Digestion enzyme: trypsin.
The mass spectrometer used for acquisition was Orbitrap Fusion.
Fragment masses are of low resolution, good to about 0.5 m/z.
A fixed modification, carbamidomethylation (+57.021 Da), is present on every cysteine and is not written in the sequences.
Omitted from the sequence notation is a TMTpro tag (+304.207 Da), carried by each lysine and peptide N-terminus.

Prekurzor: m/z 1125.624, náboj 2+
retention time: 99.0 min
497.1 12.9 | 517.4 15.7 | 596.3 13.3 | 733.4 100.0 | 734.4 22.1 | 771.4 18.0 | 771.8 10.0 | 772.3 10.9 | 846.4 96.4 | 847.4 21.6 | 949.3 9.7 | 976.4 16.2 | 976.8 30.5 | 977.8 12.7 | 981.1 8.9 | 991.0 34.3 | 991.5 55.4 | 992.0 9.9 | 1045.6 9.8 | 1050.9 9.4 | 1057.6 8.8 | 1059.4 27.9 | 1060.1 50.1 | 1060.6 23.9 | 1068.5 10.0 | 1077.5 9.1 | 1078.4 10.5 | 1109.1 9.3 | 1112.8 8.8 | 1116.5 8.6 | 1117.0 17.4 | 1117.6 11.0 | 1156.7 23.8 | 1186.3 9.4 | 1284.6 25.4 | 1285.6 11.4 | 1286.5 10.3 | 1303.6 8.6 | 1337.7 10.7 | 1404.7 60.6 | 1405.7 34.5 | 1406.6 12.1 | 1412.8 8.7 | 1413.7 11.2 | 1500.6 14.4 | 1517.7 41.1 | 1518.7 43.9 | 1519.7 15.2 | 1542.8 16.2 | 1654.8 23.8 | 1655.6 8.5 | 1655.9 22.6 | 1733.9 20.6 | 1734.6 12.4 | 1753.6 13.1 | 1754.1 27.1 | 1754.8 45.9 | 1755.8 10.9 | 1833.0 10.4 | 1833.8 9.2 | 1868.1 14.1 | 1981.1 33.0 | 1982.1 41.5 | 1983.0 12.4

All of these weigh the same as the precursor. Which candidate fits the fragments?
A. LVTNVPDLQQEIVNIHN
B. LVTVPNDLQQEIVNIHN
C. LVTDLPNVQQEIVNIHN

Option C, LVTDLPNVQQEIVNIHN. Matched b and y ions by option: 14 for A, 13 for B and 18 for C.

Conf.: 99%
Fragment matches: b4+ = 733.4 | b5+ = 846.4 | y12+ = 1404.7 | b16++ = 1060.1 | y13+ iso1 = 1518.7 | b15+ iso1 = 1982.1 | y13+ = 1517.7 | y12+ iso1 = 1405.7 | b15+ = 1981.1 | b13+ = 1754.1 | b9+ = 1284.6 | b12+ = 1654.8 | b8+ = 1156.7 | b4+ iso1 = 734.4 | b5+ iso1 = 847.4 | y15+ = 1733.9 | b2+ = 517.4 | b14+ = 1868.1 | y5+ = 596.3 | y4+ = 497.1 | b9+ iso1 = 1285.6 | y16+ = 1833.0 | y16+ iso1 = 1833.8 | y9-NH3+ = 1077.5 | b7+ = 1057.6 | b10+ = 1412.8 | precursor-H2O++ = 1116.5